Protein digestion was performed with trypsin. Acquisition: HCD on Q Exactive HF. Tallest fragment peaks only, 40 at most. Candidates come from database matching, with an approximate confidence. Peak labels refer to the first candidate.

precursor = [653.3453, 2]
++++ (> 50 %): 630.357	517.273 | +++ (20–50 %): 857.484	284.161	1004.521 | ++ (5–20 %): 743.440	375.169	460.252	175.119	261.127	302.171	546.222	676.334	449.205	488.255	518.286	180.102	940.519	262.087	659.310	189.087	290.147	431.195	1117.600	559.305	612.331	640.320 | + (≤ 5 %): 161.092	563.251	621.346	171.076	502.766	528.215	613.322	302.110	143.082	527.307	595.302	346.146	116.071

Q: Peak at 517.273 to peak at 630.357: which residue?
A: Delta = 113.084; match: leucine or isoleucine (L/I) (residue mass 113.084).

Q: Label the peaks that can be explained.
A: y1 175.119 | y2 290.147 | y4 460.252 | y5 517.273 | y6 630.357 | y7 743.440 | y8 857.484 | y9 1004.521 | y9²⁺ 502.766 | y10 1117.600 | y10²⁺ 559.305 | b2 189.087 | b3 302.171 | b4 449.205 | b5 563.251 | b6 676.334 | y9-CH4SO 940.519 | y10-CH4SO²⁺ 527.307 | b2-H2O 171.076 | b3-H2O 284.161 | b4-H2O 431.195 | b5-NH3 546.222 | b6-CH4SO 612.331 | b6-NH3 659.310 | a2 161.092 | precursor-CH4SO²⁺ 621.346 | LM[Oxidation] internal 261.127 | M[Oxidation]N internal 262.087 | LM[Oxidation]N internal 375.169 | LM[Oxidation]NI internal 488.255

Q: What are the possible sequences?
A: STLM[Oxidation]NIIGGLDR 99%

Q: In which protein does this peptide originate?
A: ABC transporter ATP-binding protein (BSQ50_03415, A0A3Q8CG09, Liquorilactobacillus nagelii), residues 47 to 58 (not unique: other genes encoding it, 1).

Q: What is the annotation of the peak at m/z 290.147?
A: That peak, m/z 290.147, is y2: the last 2 residues (DR), charge 1+.